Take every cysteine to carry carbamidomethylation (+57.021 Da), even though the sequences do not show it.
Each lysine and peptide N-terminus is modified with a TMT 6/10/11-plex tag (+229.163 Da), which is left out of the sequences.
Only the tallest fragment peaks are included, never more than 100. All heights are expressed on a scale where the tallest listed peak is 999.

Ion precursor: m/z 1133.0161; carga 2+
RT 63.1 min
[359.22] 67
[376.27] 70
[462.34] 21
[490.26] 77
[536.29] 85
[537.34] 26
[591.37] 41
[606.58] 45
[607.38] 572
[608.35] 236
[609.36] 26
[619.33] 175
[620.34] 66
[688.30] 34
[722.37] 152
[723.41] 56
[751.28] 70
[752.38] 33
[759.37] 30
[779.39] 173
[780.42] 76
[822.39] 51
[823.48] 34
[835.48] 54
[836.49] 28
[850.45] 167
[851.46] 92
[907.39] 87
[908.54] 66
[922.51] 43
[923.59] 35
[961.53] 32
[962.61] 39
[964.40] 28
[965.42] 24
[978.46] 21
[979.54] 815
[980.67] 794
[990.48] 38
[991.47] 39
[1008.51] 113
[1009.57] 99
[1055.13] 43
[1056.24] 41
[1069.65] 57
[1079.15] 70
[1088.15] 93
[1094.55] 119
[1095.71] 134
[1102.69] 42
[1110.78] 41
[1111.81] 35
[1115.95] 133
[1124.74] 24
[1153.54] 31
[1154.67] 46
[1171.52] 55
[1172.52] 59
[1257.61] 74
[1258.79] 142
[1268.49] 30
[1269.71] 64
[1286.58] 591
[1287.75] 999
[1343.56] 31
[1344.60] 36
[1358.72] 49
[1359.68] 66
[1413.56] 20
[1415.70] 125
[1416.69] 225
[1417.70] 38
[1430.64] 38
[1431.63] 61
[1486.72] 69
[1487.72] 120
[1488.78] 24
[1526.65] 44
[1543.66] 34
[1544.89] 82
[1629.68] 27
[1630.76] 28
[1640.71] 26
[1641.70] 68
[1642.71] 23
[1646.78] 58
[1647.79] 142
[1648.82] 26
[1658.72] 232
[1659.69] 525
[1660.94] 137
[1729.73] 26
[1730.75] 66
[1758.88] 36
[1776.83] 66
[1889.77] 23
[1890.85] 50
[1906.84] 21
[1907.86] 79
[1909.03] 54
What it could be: {"EMECAGTYDGSIDACK": "99%"}
Modifications: only the fixed ones | Elemental formula: C87[13C]8H151N21[15N]2O34S3 | Calculated monoisotopic mass: 2264.0165 Da | Share of listed intensity explained: 50% | Cleavages seen: 15 of 15 | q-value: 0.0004 | Species: Homo sapiens | Precursor neutral mass: 2264.018 Da
Ion assignments: [(376.27, "y1"), (536.29, "y2"), (607.38, "y3"), (722.37, "y4"), (835.48, "y5"), (922.51, "y6"), (979.54, "y7"), (1094.55, "y8"), (1257.61, "y9"), (1358.72, "y10"), (1415.70, "y11"), (1486.72, "y12"), (1646.78, "y13"), (1906.84, "y15"), (359.22, "b1"), (490.26, "b2"), (619.33, "b3"), (779.39, "b4"), (850.45, "b5"), (907.39, "b6"), (1008.51, "b7"), (1171.52, "b8"), (1286.58, "b9"), (1343.56, "b10"), (1430.64, "b11"), (1543.66, "b12"), (1658.72, "b13"), (1729.73, "b14"), (1889.77, "b15"), (961.53, "y7-18"), (962.61, "y7-17"), (1629.68, "y13-17"), (1758.88, "y14-17"), (990.48, "b7-18"), (1153.54, "b8-18"), (1268.49, "b9-18"), (1640.71, "b13-18"), (462.34, "a2"), (591.37, "a3"), (751.28, "a4"), (822.39, "a5"), (537.34, "y2 M+1"), (608.35, "y3 M+1"), (620.34, "b3 M+1"), (723.41, "y4 M+1"), (780.42, "b4 M+1"), (836.49, "y5 M+1"), (851.46, "b5 M+1")]

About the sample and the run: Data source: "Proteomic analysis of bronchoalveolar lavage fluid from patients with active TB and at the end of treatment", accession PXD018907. The specimen is from Homo sapiens. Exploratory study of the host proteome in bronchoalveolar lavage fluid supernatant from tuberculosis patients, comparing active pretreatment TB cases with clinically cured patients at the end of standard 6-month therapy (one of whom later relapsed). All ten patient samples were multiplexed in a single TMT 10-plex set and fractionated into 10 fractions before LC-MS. Experimental condition: material: bronchoalveolar lavage fluid supernatant; mixed groups: active TB pretreatment and end of treatment in one TMT set; extract: albumin and IgG depleted, C18 StageTip fractionated peptides; fraction: fraction 2. Proteolysis: trypsin. Tandem mass spectra were obtained on Orbitrap Fusion Lumos by means of CID fragmentation. MS2 resolution: low (0.5 m/z tolerance).